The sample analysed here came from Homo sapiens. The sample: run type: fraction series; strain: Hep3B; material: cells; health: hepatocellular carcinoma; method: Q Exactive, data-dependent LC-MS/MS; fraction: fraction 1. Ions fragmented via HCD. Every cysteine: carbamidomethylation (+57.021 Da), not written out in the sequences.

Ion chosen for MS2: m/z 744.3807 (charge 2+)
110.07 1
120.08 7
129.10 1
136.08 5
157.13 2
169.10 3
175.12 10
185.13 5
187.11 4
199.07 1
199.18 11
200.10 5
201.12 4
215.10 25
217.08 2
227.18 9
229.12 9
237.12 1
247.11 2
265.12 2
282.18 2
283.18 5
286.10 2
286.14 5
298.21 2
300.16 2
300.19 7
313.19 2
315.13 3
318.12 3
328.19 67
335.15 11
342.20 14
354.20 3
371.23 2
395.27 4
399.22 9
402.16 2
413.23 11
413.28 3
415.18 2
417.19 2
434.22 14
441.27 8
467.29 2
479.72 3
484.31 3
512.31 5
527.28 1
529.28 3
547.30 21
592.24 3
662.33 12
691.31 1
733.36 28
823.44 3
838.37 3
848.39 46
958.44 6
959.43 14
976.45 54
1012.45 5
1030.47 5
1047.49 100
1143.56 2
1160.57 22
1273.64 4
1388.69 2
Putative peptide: VDLLAQDADIVCR
Chance of being right: 0.99
Other possibilities: none
Modified residues: only the fixed ones
Calculated monoisotopic mass: 1486.7450 Da
Intensity explained: 86%
Bond coverage: 12 of 12
Protein: Adenylosuccinate synthetase isozyme 2 (ADSS2, P30520)
Fragment ions: int(LA-CO) 157.13 | y1 175.12 | int(LA) 185.13 | a2 187.11 | int(LL-CO) 199.18 | int(AQ) 200.10 | int(DL-CO) 201.12 | b2 215.10 | int(LL) 227.18 | int(DL) 229.12 | int(LLA) 298.21 | int(ADI) 300.16 | a3 300.19 | int(LAQ) 313.19 | int(AQD) 315.13 | y2-NH3 318.12 | b3 328.19 | y2 335.15 | int(DLL) 342.20 | int(ADIV) 399.22 | int(DADI) 415.18 | y3-NH3 417.19 | y3 434.22 | b4 441.27 | y8-H2O++ 479.72 | a5 484.31 | b5 512.31 | y4 547.30 | y5 662.33 | y6 733.36 | y7 848.39 | y8-H2O 958.44 | y8-NH3 959.43 | y8 976.45 | y9-NH3 1030.47 | y9 1047.49 | y10-NH3 1143.56 | y10 1160.57 | y12 1388.69